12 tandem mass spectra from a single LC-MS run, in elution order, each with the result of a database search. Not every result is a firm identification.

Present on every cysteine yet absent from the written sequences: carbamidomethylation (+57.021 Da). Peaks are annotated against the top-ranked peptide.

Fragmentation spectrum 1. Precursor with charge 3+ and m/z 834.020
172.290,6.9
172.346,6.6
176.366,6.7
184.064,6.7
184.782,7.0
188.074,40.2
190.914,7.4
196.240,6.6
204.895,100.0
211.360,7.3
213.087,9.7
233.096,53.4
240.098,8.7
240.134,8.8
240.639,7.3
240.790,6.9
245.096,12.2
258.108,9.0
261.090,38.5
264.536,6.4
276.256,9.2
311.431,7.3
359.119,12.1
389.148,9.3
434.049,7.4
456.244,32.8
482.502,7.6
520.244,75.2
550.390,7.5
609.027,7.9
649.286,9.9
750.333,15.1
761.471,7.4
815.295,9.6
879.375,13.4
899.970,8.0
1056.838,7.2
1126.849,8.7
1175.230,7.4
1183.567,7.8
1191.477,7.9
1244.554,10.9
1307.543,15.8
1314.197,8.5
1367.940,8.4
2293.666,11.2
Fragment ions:
520.244 y4
649.286 y5 +E
750.333 y6 +T
879.375 y7 +E
1307.543 y11
261.090 b2 +ME
389.148 b3 +Q
1191.477 b10
456.244 y4-CH4SO
233.096 a2
Rank 1: MEQGTEEEKEPAEMETEPM[Oxidation]EK picked at isotope +2
Match probability: 0.80
Other possibilities: MEQGTEEEKEPAEMETEP[Oxidation]MEK picked at isotope +2 (0.05)

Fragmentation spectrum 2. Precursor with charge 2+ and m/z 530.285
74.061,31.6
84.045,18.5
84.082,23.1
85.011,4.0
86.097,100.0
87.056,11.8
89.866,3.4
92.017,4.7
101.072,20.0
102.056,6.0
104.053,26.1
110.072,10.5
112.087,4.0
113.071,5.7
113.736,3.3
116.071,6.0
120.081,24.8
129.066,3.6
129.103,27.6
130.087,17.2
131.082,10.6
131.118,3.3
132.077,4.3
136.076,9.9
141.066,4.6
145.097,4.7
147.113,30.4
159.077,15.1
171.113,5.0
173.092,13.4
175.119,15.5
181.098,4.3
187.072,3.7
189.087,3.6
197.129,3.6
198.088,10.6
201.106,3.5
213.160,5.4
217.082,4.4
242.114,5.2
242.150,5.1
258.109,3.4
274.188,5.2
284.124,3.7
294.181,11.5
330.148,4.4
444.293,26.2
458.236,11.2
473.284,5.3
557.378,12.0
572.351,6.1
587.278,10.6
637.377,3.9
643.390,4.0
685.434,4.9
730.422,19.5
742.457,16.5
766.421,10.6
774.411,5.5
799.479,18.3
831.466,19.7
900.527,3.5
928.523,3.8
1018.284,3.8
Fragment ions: none
Rank 1: unassigned

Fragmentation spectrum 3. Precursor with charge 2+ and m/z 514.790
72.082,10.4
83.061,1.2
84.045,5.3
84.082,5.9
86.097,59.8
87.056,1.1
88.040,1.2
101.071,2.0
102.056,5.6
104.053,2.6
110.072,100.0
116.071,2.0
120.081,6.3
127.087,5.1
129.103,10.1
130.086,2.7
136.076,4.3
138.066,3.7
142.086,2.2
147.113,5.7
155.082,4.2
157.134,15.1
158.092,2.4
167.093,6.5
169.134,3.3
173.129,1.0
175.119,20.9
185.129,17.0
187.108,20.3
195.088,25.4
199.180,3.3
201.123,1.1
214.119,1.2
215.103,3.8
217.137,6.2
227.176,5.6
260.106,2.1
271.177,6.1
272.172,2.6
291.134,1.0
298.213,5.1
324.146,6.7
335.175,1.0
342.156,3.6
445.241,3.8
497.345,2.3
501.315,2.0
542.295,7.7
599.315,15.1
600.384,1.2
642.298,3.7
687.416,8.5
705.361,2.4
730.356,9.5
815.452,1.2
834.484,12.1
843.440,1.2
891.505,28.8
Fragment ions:
175.119 y1 +R
501.315 y4 +NVI
600.384 y5 +V
687.416 y6 +S
834.484 y7 +F
891.505 y8 +G
195.088 b2 +HG
342.156 b3 +F
642.298 b6 +SVN
158.092 y1-NH3
271.177 y2-NH3
324.146 b3-H2O
167.093 a2
187.108 int SV
214.119 int VN
72.082 immonium V
86.097 immonium L/I
87.056 immonium N
110.072 immonium H
120.081 immonium F
Rank 1: HGFSVNVIR
Match probability: 0.90

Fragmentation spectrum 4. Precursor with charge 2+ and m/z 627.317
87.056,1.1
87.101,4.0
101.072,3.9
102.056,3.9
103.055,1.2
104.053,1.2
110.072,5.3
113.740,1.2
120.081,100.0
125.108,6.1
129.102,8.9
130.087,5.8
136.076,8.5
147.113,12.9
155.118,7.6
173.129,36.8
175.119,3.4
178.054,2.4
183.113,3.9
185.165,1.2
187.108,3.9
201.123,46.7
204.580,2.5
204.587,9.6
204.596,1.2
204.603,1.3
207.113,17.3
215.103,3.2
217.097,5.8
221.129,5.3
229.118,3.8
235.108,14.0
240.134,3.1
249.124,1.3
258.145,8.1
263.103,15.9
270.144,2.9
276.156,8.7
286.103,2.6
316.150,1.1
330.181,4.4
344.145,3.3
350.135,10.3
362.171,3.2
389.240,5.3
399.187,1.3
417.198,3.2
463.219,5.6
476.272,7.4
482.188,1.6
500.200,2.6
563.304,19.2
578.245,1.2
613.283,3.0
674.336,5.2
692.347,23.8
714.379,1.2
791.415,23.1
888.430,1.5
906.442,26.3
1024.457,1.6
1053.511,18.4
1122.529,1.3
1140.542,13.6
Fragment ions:
147.113 y1 +K
276.156 y2 +E
389.240 y3 +I
476.272 y4 +S
563.304 y5 +S
692.347 y6 +E
791.415 y7 +V
906.442 y8 +D
1053.511 y9 +F
1140.542 y10 +S
201.123 b2 +LS
463.219 b4 +FD
129.102 y1-H2O
130.087 y1-NH3
258.145 y2-H2O
674.336 y6-H2O
888.430 y8-H2O
1122.529 y10-H2O
183.113 b2-H2O
330.181 b3-H2O
173.129 a2
187.108 int DV-CO
207.113 int SF-CO
215.103 int DV
217.097 int SF-H2O
229.118 int VE
235.108 int SF
263.103 int FD
316.150 int VES
344.145 int DVE
350.135 int SFD
362.171 int FDV
417.198 int ESSI
102.056 immonium E
120.081 immonium F
Rank 1: LSFDVESSIEK
Match probability: 0.75

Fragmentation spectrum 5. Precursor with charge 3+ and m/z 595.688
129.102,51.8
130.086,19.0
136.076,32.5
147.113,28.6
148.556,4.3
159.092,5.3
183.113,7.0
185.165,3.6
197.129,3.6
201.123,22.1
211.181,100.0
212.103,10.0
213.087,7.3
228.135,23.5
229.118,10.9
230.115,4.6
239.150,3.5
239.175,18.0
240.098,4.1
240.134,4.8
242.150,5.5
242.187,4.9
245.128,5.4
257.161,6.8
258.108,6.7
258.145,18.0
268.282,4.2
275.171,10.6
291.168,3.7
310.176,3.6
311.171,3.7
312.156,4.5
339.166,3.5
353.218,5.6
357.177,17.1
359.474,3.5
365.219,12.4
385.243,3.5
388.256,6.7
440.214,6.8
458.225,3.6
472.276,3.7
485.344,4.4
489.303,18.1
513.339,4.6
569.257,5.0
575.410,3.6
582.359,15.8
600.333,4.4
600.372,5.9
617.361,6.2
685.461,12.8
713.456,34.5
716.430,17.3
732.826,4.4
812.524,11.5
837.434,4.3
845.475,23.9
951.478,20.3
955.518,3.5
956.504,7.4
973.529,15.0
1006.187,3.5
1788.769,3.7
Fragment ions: none
Rank 1: unassigned

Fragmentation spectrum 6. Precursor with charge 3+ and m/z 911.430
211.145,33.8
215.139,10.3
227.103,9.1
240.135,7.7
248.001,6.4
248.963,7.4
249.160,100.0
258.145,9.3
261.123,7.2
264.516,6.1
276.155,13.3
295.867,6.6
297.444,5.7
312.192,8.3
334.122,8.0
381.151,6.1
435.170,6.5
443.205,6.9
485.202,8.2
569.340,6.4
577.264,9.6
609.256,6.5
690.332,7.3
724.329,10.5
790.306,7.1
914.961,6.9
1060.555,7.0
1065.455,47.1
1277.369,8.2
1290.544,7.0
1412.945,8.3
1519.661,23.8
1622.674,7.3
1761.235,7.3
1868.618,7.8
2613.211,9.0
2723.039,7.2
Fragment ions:
276.155 y2 +EK
577.264 y4 +WD
724.329 y5 +F
1065.455 y8 +PED
1519.661 y12
258.145 y2-H2O
249.160 a2
211.145 int LP
215.139 int LT
227.103 int PE
312.192 int PLT
790.306 int PEDFWD
Rank 1: YLPLTWFYKPEEVPEDFWDEK picked at isotope +1
Match probability: 0.90

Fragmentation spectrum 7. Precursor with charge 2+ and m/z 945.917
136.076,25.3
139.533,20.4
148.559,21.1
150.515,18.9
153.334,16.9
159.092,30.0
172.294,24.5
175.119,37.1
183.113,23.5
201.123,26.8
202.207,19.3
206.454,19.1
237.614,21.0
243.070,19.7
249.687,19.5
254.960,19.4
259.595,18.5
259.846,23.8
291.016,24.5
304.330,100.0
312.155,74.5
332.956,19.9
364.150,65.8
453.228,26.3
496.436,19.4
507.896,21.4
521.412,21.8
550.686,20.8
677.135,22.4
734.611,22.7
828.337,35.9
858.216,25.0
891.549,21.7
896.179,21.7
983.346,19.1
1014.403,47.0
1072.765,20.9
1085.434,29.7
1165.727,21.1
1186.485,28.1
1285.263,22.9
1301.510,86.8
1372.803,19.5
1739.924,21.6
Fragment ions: none
Rank 1: no peptide assigned

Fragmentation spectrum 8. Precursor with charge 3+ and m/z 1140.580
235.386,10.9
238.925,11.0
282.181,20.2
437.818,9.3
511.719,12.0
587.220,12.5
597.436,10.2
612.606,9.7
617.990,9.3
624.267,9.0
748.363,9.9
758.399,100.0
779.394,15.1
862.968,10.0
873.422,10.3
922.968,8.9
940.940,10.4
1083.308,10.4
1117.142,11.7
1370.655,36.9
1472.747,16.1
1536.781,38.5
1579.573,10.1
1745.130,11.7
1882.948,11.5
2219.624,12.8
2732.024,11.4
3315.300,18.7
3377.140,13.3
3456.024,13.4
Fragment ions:
758.399 y6
873.422 y7 +D
1536.781 y13
1472.747 b13
1882.948 b17
282.181 int PAL
Rank 1: KLVGDPNLEFVEMPALEPPEVQLDPNLMQR picked at isotope +1
Match probability: 0.45
Other possibilities: KLVGDPN[Deamidated]LEFVEMPALEPPEVQLDPNLMQR (0.10)

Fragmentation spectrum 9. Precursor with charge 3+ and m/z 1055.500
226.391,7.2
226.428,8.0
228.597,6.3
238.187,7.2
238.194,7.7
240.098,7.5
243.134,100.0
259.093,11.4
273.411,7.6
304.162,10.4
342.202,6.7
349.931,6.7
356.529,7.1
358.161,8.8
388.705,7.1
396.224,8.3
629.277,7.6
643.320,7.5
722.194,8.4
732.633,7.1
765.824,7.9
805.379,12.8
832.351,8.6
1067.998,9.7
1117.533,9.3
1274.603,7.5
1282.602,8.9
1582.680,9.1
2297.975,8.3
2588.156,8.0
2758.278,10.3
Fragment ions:
304.162 y2 +ER
805.379 y6
1067.998 y19^2
1117.533 y20^2 +V
1282.602 y23^2 +QMA
243.134 b2 +IE
342.202 b3 +V
259.093 int EE
358.161 int EVE
Rank 1: IEVEEQMAVVEAELSMEGIVGDRSEEER picked at isotope +1
Match probability: 0.90

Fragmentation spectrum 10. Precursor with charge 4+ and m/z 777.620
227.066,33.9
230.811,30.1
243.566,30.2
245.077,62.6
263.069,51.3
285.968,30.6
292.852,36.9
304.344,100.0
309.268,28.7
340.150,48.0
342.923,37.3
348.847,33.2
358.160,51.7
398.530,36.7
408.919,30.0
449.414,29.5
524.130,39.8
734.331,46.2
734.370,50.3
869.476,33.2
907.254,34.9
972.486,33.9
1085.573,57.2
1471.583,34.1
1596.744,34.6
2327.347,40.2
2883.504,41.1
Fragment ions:
972.486 y8
1085.573 y9 +L
245.077 b2 +ED
358.160 b3 +L
227.066 b2-H2O
340.150 b3-H2O
Rank 1: EDLMDM[Oxidation]FSVHTVEEIVELQDAHQVFK picked at isotope +2
Match probability: 0.45
Other possibilities: EDLM[Oxidation]DMFSVHTVEEIVELQDAHQVFK picked at isotope +2 (0.10)

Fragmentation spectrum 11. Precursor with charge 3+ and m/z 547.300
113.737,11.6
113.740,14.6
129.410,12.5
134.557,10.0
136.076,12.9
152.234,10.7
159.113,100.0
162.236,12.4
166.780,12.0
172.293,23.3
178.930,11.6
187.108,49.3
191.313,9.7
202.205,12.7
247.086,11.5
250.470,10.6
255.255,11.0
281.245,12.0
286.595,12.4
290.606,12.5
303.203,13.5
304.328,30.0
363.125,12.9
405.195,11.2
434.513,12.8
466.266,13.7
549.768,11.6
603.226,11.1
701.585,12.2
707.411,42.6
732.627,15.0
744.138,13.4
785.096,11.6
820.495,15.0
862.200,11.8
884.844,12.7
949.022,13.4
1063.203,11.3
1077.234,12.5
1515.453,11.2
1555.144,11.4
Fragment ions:
303.203 y3 +GVK
466.266 y4 +Y
707.411 y6 +LQ
820.495 y7 +L
187.108 b2 +SV
159.113 a2
136.076 immonium Y
Rank 1: SVISDVSMLLQYGVK picked at isotope +1
Match probability: 0.85

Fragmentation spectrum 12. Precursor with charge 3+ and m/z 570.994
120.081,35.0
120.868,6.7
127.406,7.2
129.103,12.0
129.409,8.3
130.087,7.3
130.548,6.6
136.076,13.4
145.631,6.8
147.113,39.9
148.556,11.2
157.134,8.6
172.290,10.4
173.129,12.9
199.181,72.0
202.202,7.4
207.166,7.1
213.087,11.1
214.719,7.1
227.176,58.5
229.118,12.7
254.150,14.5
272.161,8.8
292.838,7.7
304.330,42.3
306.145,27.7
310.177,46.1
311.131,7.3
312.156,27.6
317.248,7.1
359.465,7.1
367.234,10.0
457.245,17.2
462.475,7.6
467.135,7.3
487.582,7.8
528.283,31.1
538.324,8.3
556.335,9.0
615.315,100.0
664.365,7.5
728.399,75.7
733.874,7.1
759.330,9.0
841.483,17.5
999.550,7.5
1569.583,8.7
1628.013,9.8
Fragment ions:
147.113 y1 +K
310.177 y2 +Y
457.245 y3 +F
528.283 y4 +A
615.315 y5 +S
728.399 y6 +I
841.483 y7 +L
999.550 y9 +SA
227.176 b2 +LL
556.335 b5 +VET
129.103 y1-H2O
130.087 y1-NH3
538.324 b5-H2O
199.181 a2
229.118 int VE
254.150 int SAL-H2O
272.161 int SAL
306.145 int SAF
120.081 immonium F
136.076 immonium Y
Rank 1: LLVETVGSALISAFYK
Match probability: 0.75

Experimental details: Peptides were produced with trypsin as the protease. The instrument in this experiment was Q Exactive.